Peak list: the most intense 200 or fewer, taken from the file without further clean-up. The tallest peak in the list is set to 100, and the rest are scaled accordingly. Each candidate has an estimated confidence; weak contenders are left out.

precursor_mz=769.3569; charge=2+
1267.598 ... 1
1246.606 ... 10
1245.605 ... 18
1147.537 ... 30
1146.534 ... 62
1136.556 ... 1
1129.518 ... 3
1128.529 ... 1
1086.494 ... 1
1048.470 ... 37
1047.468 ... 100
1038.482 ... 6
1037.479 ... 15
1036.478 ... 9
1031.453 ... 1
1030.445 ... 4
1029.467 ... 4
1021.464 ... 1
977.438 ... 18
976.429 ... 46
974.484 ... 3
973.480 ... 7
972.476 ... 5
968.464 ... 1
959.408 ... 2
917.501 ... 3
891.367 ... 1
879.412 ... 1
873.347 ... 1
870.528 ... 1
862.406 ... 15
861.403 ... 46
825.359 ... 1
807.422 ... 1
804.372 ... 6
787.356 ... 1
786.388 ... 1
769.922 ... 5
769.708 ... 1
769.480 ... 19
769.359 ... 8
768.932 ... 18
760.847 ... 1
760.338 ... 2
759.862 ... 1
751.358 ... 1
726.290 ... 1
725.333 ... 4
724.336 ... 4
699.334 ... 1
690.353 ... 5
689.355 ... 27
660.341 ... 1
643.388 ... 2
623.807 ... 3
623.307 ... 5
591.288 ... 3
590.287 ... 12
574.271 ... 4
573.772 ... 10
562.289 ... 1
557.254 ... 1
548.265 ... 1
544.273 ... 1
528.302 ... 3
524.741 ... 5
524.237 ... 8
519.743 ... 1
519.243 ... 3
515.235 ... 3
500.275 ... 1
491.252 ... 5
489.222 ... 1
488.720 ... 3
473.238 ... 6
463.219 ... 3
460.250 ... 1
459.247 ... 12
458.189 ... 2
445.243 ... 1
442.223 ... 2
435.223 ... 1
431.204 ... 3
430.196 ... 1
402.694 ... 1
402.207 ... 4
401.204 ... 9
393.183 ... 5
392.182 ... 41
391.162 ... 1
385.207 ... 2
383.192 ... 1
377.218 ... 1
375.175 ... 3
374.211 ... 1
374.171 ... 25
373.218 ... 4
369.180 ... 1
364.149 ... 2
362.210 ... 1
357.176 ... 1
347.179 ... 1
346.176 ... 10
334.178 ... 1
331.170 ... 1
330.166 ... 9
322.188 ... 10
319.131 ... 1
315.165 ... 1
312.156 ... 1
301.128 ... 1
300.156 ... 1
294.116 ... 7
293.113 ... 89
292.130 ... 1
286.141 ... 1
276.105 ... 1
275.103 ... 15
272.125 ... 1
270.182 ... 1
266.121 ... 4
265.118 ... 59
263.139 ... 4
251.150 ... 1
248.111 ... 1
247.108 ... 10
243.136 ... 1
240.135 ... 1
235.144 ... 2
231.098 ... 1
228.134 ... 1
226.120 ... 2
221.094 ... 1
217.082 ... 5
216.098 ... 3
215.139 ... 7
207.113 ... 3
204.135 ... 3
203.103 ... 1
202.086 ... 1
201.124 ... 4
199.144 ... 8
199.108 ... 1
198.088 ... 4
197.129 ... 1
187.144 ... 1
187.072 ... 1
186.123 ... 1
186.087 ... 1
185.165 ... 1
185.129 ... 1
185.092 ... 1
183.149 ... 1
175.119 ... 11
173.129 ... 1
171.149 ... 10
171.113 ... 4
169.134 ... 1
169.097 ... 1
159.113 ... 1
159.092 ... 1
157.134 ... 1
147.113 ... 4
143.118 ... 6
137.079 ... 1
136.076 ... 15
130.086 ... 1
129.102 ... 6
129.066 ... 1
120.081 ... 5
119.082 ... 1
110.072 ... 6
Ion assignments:
y1: 175.119
y2: 322.188
y3: 459.247
y4: 590.287
y5: 689.355
y6++: 402.694
y7: 861.403
y7++: 431.204
y8: 976.429
y8++: 488.720
y9: 1047.468
y9++: 524.237
y10: 1146.534
y10++: 573.772
y11: 1245.605
y11++: 623.307
b2: 293.113
b3: 392.182
b4: 491.252
b5: 562.289
y3-NH3: 442.223
y6-NH3: 787.356
y8-NH3: 959.408
y9-H2O: 1029.467
y9-NH3: 1030.445
y9-H2O++: 515.235
y10-H2O: 1128.529
y10-NH3: 1129.518
b2-H2O: 275.103
b3-H2O: 374.171
b4-H2O: 473.238
b5-H2O: 544.273
a2: 265.118
precursor++: 769.359
internal VA-CO: 143.118
internal VA: 171.113
internal VV-CO: 171.149
internal AD: 187.072
internal VV: 199.144
internal YV-CO: 235.144
internal YV: 263.139
internal VVA: 270.182
internal GDV: 272.125
internal VAD: 286.141
internal YVV: 362.210
internal VVAD: 385.207
H immonium: 110.072
F immonium: 120.081
Y immonium: 136.076
Y immonium 13C: 137.079
a2 13C: 266.121
b2-H2O 13C: 276.105
b2 13C: 294.116
b3-H2O 13C: 375.175
b3 13C: 393.183
y3 13C: 460.250
y8++ 13C: 489.222
y9++ 13C: 524.741
y10++ 13C: 574.271
y4 13C: 591.288
y11++ 13C: 623.807
y5 13C: 690.353
y7 13C: 862.406
y8 13C: 977.438
y9-NH3 13C: 1031.453
y9 13C: 1048.470
y10 13C: 1147.537
y11 13C: 1246.606
Leading candidate: EYVVADGDVMHFR [very high, 99%]
Mods: none
Elemental formula: C68H100N18O21S
Theoretical neutral mass: 1536.7031 Da
Backbone bonds with an ion: 11 of 12

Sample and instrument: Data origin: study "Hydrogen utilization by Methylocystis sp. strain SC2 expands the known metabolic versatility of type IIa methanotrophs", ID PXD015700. The sample was taken from Methylocystis hydrogenophila. Proteins were subjected to digestion with trypsin. Instrument | Q Exactive.